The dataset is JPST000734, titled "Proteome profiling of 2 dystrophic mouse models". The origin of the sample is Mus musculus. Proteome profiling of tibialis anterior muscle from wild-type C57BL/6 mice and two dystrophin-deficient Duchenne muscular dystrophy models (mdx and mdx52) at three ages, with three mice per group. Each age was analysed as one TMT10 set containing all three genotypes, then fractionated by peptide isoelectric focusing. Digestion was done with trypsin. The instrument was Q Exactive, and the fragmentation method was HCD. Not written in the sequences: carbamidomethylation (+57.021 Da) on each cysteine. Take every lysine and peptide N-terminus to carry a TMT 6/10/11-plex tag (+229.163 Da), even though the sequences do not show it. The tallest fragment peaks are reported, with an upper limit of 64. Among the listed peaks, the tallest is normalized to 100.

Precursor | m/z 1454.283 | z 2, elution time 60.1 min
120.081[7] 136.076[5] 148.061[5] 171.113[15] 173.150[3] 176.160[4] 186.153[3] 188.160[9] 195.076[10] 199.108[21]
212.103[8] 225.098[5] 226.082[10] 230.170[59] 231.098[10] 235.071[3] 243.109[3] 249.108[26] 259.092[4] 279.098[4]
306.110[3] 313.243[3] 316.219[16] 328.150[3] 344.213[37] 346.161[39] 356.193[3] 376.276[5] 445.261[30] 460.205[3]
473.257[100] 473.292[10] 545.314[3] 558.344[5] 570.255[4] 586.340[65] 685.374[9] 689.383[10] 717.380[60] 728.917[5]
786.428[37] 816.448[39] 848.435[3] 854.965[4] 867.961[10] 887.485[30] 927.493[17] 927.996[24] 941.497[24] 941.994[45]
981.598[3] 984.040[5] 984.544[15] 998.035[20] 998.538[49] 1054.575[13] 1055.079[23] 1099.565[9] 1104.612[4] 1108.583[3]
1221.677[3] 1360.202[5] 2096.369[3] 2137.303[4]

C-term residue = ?
Glutamate [E].

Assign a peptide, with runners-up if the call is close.
NEIMVAPDKDYFLIVIQNPTE
Match probability: 99%

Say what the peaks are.
148.061 -> y1, 249.108 -> y2, 346.161 -> y3, 460.205 -> y4, 344.213 -> b1, 473.257 -> b2, 586.340 -> b3, 717.380 -> b4, 816.448 -> b5, 887.485 -> b6, 984.544 -> b7, 1099.565 -> b8, 786.428 -> b10^2, 867.961 -> b11^2, 941.497 -> b12^2, 998.035 -> b13^2, 1054.575 -> b14^2, 231.098 -> y2-18, 328.150 -> y3-18, 570.255 -> y5-18, 316.219 -> a1, 445.261 -> a2, 558.344 -> a3, 689.383 -> a4, 171.113 -> VA internal, 199.108 -> PT internal, 212.103 -> NP internal, 243.109 -> QN internal, 279.098 -> DY internal, 356.193 -> IQN internal, 473.292 -> DK internal, 685.374 -> PDKD internal, 848.435 -> PDKDY internal, 120.081 -> immonium F, 136.076 -> immonium Y, 230.170 -> cleaved tag, 941.994 -> b12^2 iso1, 1055.079 -> b14^2 iso1

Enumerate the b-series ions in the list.
b1, b2, b3, b4, b5, b6, b7, b8, b10, b11, b12, b13 and b14.

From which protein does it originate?
Dynein light chain roadblock-type 1 (Dynlrb1, P62627), residues 76 to 96.

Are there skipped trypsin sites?
The sequence shows 1: after K9.